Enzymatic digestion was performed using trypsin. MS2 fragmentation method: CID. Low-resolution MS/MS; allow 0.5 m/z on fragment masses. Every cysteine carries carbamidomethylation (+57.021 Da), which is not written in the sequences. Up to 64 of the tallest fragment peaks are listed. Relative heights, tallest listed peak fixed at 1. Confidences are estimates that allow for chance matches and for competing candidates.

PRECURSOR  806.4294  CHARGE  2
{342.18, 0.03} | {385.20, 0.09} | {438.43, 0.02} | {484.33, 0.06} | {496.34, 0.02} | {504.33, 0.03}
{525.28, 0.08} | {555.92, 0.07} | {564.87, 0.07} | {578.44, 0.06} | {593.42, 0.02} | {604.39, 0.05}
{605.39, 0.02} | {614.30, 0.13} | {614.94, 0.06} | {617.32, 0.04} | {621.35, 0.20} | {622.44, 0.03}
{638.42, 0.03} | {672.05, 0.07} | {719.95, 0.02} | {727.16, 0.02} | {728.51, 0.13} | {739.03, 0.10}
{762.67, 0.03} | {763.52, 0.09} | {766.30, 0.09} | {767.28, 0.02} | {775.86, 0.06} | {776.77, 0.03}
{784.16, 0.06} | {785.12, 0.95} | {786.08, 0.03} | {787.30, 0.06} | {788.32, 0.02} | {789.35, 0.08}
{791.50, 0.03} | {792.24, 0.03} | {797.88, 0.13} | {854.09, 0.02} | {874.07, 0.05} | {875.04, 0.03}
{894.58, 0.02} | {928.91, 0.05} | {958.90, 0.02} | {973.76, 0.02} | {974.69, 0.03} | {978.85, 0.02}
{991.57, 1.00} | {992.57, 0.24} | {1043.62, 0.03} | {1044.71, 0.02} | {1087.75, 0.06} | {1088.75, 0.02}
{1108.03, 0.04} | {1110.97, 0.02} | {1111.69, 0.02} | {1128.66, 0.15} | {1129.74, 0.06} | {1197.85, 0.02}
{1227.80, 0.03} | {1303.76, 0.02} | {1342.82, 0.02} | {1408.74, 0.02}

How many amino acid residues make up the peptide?
Residue count: 15.

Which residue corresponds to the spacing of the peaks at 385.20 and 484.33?
For a gap of 99.13, the match is valine (V), with residue mass 99.07.

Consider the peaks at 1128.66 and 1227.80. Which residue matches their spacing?
The interval measures 99.14 and matches valine (V), residue mass 99.07.

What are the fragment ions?
991.57 (y10) | 992.57 (y10 isotope) | 621.35 (b5) | 1128.66 (y11) | 614.30 (y12 2+) | 728.51 (y14 2+) | 385.20 (b3) | 766.30 (y8) | 525.28 (y5) | 564.87 (y11 2+) | 1087.75 (b10) | 484.33 (b4) | 1129.74 (y11 isotope) | 622.44 (b5 isotope) | 638.42 (y6) | 1227.80 (y12) | 767.28 (y8 isotope) | 496.34 (y10 2+) | 1088.75 (b10 isotope) | 1408.74 (b13) | 593.42 (a5) | 894.58 (y9) | 1342.82 (y13) | 1303.76 (b12-H2O)

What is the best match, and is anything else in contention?
[Carbamyl]-LLDVHPQGAISFSGK
P(correct): 0.90
Competing matches: nothing close

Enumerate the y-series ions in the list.
y5, y6, y8, y9, y10, y11, y12, y13 and y14.